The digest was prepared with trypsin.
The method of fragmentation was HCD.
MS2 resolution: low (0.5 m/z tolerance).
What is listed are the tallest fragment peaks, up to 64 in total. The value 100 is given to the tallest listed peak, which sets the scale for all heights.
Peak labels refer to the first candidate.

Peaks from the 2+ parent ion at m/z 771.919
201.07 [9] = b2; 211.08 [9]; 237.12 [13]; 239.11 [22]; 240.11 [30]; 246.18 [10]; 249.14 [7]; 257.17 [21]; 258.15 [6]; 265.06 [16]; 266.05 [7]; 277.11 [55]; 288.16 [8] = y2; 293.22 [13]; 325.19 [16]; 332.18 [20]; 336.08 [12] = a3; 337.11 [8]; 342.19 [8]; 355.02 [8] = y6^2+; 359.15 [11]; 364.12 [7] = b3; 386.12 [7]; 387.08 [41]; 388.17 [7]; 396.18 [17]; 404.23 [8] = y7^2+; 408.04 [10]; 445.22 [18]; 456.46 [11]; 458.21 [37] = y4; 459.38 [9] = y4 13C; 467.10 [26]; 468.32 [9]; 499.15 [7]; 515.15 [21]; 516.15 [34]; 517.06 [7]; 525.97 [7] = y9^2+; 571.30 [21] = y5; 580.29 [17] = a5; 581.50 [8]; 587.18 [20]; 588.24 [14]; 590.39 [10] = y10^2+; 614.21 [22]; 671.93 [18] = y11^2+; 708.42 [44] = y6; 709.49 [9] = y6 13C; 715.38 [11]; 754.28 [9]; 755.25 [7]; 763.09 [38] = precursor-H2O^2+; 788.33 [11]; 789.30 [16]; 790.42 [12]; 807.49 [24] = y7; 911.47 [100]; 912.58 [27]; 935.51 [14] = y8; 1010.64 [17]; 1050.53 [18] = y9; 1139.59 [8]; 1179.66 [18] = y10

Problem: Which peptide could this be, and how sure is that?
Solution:
  SLYEDQVHIGIIR - 0.99

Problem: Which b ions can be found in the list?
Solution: b2 and b3.